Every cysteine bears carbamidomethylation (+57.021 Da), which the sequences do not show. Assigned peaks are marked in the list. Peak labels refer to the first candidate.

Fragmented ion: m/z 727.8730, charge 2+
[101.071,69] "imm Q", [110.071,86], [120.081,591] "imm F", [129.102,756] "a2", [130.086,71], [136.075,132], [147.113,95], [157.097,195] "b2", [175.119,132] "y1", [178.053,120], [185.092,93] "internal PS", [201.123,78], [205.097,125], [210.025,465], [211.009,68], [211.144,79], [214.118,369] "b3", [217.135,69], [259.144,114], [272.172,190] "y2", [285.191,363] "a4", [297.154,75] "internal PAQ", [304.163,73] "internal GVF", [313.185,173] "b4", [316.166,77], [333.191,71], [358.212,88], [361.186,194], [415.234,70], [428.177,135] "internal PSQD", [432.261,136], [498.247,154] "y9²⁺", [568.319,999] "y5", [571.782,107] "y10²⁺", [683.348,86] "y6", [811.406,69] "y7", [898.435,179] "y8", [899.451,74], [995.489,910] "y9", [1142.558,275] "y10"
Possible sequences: {"GVGVFPSQDPAQPR": 0.99}
PTMs: none; Molecular formula: C64H99N19O20; Bonds covered: 10 of 13; Protein match: Synergin gamma (SYNRG, Q9UMZ2); Protein positions: 275-288; Neutral mass: 1453.731 Da

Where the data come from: Sample: Homo sapiens. Peptides were fragmented with HCD.